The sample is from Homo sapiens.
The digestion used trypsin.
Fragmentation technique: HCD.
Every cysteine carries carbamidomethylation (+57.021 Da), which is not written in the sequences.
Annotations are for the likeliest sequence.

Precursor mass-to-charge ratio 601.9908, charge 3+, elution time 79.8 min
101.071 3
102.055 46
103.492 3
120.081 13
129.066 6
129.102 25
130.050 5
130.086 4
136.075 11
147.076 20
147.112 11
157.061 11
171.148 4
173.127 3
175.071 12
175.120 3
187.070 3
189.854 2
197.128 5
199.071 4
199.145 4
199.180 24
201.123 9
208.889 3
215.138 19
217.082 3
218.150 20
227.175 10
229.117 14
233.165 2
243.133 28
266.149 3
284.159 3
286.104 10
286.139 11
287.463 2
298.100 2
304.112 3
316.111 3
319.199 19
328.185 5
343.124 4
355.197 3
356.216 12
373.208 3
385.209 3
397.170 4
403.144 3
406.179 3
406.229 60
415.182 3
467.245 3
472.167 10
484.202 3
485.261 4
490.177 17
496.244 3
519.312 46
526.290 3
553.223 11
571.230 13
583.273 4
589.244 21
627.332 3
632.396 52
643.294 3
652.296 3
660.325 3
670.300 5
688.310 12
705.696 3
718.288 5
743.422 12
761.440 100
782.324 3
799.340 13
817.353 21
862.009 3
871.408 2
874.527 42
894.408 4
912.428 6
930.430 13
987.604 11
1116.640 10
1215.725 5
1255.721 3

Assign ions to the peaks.
147.112 y1, 218.150 y2, 319.199 y3, 406.229 y4, 519.312 y5, 632.396 y6, 761.440 y7, 874.527 y8, 987.604 y9, 1116.640 y10, 1215.725 y11, 175.071 b2, 304.112 b3, 490.177 b5, 589.244 b6, 688.310 b7, 817.353 b8, 930.430 b9, 129.102 y1-18, 130.086 y1-17, 201.123 y2-17, 743.422 y7-18, 157.061 b2-18, 286.104 b3-18, 343.124 b4-18, 472.167 b5-18, 571.230 b6-18, 670.300 b7-18, 799.340 b8-18, 912.428 b9-18, 147.076 a2, 171.148 internal VV-28, 187.070 internal EG, 199.071 internal SE-18, 199.145 internal VV, 199.180 internal LI-28, 215.138 internal EL-28, 217.082 internal SE, 227.175 internal LI, 229.117 internal EV, 243.133 internal EL, 286.139 internal GEV, 298.100 internal EGE-18, 316.111 internal EGE, 328.185 internal EVV, 356.216 internal ELI, 373.208 internal ISTA, 385.209 internal GEVV, 403.144 internal SEGE, 415.182 internal EGEV, 485.261 internal ELIE, 102.055 E immonium

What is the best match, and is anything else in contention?
SSEGEVVELIEIISTAK
Assignment confidence: confident, 99%
Other possibilities: none

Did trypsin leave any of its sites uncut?
No missed cleavages.

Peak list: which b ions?
b2, b3, b5, b6, b7, b8 and b9.

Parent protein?
Dynein axonemal heavy chain 7 (DNAH7, Q8WXX0), residues 1119 to 1135.